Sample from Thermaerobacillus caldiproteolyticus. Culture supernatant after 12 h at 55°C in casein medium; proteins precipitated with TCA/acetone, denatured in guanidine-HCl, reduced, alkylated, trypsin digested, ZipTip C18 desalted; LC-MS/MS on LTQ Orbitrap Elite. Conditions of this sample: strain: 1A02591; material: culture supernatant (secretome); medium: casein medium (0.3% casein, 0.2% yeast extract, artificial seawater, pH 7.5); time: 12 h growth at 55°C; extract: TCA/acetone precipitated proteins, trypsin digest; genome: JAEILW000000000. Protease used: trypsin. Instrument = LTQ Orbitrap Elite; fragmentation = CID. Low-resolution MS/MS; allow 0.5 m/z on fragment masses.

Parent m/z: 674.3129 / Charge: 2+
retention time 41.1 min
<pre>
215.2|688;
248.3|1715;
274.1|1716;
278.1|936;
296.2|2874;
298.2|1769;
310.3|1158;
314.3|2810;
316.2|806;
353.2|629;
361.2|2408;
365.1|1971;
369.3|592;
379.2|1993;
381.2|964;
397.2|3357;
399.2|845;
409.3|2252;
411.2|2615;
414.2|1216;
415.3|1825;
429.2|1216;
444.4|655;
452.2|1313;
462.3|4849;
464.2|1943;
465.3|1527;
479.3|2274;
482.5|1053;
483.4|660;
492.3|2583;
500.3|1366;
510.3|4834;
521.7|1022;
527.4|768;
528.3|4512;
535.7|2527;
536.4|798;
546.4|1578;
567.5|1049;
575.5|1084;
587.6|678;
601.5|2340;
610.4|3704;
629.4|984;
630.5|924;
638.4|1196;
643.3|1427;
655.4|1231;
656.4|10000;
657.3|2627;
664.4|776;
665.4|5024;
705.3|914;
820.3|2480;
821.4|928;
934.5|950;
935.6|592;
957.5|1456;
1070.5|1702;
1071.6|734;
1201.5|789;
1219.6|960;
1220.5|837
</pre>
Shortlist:
1) KGPFC[+57.0215]DDHLMK (prob. 0.99)
Modifications: carbamidomethylation on C5
Monoisotopic mass: 1346.6111 Da
Error: +0.1 ppm
Share of listed intensity explained: 29%
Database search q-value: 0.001
Organism: Thermaerobacillus caldiproteolyticus
Measured neutral mass: 1346.611 Da
Order not fixed by the main ion series: G2-D6, M10-K11
Interpreted peaks: y2+ = 278.1 | y4+ = 528.3 | y5+ = 643.3 | y10+ = 1219.6 | y10++ = 610.4 | b6+ = 705.3 | b6++ = 353.2 | b7+ = 820.3 | b8+ = 957.5 | b9+ = 1070.5 | y4-H2O+ = 510.3 | b10++ or y10-H2O++ = 601.5 | precursor-H2O++ = 665.4 | b7+ M+1 = 821.4 | b9+ M+1 = 1071.6 | y10+ M+1 = 1220.5